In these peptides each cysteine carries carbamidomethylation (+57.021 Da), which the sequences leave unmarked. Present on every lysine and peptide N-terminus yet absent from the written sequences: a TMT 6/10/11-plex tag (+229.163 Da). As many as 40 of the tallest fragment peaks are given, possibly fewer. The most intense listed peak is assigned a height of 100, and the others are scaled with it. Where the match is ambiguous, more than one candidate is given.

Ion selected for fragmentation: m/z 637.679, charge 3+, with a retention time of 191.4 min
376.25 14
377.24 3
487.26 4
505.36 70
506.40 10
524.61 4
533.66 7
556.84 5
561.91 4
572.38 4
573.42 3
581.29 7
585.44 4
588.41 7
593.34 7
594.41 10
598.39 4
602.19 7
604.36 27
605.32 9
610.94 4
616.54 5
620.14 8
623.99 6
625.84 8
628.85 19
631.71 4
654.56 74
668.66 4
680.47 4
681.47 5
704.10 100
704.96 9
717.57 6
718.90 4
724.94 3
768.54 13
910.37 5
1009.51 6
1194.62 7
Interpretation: YTWDDVGQLVEK, 99%
Mods: only the fixed ones | Formula: C82[13C]8H137N17[15N]2O26 | Backbone bonds with an ion: 7 of 11 | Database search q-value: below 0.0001 | Protein match: Glycogen debranching enzyme (Agl, A6HVA9) | Organism: Rattus norvegicus | Observed mass: 1910.015 Da
Labelled peaks: 376.25 -> y1+ | 377.24 -> y1+ 13C | 487.26 -> y2-H2O+ | 505.36 -> y2+ | 506.40 -> y2+ 13C | 604.36 -> y3+ | 605.32 -> y3+ 13C | 616.54 -> y9++ | 654.56 -> b9++ | 680.47 -> b3+ | 704.10 -> b10++ | 717.57 -> y4+ | 768.54 -> b11++ | 910.37 -> b5+ | 1009.51 -> b6+ | 1194.62 -> b8+

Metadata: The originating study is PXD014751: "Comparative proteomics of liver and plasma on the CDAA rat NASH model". The material is from Rattus norvegicus. Cleavage enzyme: trypsin. For these measurements the instrument was Orbitrap Fusion Lumos and fragmentation was done by CID. Fragment masses are of low resolution, good to about 0.5 m/z.